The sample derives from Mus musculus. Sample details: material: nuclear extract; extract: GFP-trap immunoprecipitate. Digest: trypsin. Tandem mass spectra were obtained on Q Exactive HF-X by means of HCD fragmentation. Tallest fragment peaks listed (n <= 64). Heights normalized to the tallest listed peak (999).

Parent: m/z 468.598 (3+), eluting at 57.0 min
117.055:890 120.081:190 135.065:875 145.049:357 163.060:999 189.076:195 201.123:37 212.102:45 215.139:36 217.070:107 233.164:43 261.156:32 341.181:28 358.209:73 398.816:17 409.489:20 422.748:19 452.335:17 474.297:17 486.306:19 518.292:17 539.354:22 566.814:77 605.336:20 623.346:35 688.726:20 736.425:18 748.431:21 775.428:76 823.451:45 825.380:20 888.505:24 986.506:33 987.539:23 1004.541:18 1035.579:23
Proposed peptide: SALPFNRFLPNK - 90%
Modified residues: none; Chemical formula: C66H102N18O16; Theoretical neutral mass: 1402.7721 Da; Explained intensity: 10%; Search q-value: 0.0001; Source protein: LIM domain only 7 (Lmo7, A0AAQ4VMW3); Stretches of unproven order: S1-L3, N6-L9, N11-K12
Fragment matches: 120.081 imm. F; 566.814 y9++; 358.209 y3; 261.156 y2; 341.181 y3-NH3; 888.505 y7; 1035.579 y8; 518.292 y8++